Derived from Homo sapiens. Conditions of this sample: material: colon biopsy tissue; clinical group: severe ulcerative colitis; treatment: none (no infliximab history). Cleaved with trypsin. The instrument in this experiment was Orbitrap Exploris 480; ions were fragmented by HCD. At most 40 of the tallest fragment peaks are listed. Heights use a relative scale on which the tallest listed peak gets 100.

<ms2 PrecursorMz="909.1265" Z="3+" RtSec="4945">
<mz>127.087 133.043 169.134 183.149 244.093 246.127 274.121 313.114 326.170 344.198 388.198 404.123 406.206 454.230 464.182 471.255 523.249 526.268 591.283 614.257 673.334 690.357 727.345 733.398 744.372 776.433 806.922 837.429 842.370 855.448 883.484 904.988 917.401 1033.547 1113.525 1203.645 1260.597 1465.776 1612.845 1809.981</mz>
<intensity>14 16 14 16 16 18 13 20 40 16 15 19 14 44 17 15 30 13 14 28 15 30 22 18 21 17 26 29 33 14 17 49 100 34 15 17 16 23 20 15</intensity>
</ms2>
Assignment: FSK[Carbamyl]SLGLPENHIVFPVPIDQC[Carbamidomethyl]IDG
Estimated confidence: 35%
Runners-up: other, probability 65%
Observed mass: 2724.358 Da
Peak annotations: 133.043 [Imm-C(cam)]; 326.170 [internal PID]; 344.198 [internal VFP]; 388.198 [b3-H2O]; 404.123 [internal DQC[Carbamidomethyl]]; 406.206 [b3]; 454.230 [internal LPEN]; 464.182 [y4]; 614.257 [internal PIDQC[Carbamidomethyl]]; 690.357 [internal PENHIV]; 727.345 [internal PIDQC[Carbamidomethyl]I]; 733.398 [b13²⁺]; 776.433 [b7]; 806.922 [b14²⁺]; 855.448 [b15²⁺]; 904.988 [b16²⁺]; 917.401 [y8]; 1113.525 [y10]; 1260.597 [y11]; 1465.776 [b13]; 1612.845 [b14]